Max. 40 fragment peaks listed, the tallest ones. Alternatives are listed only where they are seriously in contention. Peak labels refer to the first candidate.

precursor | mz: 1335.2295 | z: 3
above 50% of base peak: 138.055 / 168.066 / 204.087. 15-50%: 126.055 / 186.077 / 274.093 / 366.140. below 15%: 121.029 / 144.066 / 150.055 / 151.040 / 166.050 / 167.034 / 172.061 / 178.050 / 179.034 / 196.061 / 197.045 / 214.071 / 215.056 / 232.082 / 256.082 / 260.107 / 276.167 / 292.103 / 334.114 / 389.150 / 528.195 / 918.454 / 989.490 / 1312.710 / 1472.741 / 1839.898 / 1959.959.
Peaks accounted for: none
Call: unknown

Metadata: The biological source of the sample is Equus caballus. The sample: material: synovial fluid; extract: native (no depletion). The proteins had been digested by trypsin. Instrument = Q Exactive.